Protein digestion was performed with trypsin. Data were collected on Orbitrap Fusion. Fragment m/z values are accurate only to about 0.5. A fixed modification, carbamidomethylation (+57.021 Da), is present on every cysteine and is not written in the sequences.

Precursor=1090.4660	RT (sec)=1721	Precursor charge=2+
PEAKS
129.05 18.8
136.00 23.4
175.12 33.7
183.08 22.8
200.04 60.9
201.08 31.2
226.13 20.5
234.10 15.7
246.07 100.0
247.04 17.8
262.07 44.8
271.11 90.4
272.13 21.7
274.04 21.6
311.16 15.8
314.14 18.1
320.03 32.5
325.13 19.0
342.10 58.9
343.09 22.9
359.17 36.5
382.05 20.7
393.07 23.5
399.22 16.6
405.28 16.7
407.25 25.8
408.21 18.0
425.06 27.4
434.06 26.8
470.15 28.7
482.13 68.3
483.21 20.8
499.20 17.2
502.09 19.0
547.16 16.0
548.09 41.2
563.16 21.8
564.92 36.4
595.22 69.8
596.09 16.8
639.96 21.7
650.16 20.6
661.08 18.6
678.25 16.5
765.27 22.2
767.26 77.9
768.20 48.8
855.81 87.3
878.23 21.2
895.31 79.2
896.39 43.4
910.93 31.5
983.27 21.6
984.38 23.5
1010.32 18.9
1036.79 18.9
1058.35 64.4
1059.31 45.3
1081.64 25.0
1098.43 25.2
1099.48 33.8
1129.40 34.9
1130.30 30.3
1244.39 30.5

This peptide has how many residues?
Number of residues: 19.

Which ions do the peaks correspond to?
y1 at 175.12, y2 at 262.07, y3 at 425.06, y4 at 482.13, y5 at 595.22, y7 at 767.26, y8 at 895.31, y9 at 1058.35, y10 at 1129.40, y11 at 1244.39, b2 at 246.07, b3 at 393.07, b6 at 678.25, b5-H2O at 547.16, b5-NH3 at 548.09, b6-NH3 at 661.08, a6 at 650.16, parent-H2O 2+ at 1081.64, imm. Y at 136.00, y4 M+1 at 483.21, y5 M+1 at 596.09, y7 M+1 at 768.20, y8 M+1 at 896.39, y9 M+1 at 1059.31, y10 M+1 at 1130.30

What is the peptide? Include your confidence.
#1 MNFGDIEEDAYQGDLGYSR 99%